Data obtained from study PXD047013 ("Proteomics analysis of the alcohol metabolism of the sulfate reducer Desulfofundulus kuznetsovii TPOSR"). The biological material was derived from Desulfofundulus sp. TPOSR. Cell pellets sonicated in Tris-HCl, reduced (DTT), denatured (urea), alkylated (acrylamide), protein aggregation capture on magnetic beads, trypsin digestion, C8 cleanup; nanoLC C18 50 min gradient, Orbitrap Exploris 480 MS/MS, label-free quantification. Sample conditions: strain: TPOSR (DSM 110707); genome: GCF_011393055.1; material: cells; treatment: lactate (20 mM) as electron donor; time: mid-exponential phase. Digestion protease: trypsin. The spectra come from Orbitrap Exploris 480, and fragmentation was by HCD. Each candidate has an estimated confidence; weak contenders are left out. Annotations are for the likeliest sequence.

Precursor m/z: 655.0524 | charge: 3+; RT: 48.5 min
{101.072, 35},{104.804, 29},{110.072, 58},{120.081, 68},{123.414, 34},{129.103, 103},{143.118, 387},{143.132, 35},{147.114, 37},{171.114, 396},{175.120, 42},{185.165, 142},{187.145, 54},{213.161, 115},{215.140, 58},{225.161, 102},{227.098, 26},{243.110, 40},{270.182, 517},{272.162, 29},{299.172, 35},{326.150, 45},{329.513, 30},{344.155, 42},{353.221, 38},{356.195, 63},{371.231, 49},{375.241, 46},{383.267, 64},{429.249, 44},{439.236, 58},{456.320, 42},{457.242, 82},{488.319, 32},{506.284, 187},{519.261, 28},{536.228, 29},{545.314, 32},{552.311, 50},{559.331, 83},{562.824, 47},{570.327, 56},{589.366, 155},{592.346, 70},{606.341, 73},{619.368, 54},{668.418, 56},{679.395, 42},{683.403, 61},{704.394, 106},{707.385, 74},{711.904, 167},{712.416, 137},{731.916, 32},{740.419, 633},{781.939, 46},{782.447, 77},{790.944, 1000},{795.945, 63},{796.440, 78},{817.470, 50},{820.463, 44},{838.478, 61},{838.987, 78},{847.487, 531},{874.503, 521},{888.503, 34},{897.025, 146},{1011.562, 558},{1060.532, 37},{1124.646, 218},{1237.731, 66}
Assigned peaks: [(790.944, "y16++"), (740.419, "y15++"), (1011.562, "y9"), (847.487, "y17++"), (874.503, "y8"), (270.182, "b3"), (171.114, "b2"), (143.118, "a2"), (1124.646, "y10"), (506.284, "y9++"), (711.904, "y14++"), (589.366, "y5"), (897.025, "y18++"), (185.165, "internal IV-CO"), (213.161, "internal IV"), (704.394, "y6"), (838.987, "y17-H2O++ isotope"), (782.447, "y16-H2O++ isotope"), (1237.731, "y11"), (383.267, "b4"), (683.403, "y13++"), (838.478, "y17-H2O++"), (110.072, "imm(H)"), (215.140, "internal LT"), (619.368, "y11++"), (187.145, "internal LT-CO"), (817.470, "y7"), (371.231, "internal VLTG"), (562.824, "y10++"), (781.939, "y16-H2O++"), (375.241, "y3"), (175.120, "y1"), (243.110, "internal GGGA"), (299.172, "internal GGAL"), (888.503, "y18-NH3++"), (731.916, "y15-NH3++"), (488.319, "y4"), (272.162, "internal LTG")]
Candidate sequences:
  GIVLTGGGALLHGIDTLLSR 0.99
Modified residues: none; Bonds covered: 16 of 19; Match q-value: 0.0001; Measured neutral mass: 1962.135 Da; Order not fixed by the main ion series: G1-I2, G8-A9, L18-S19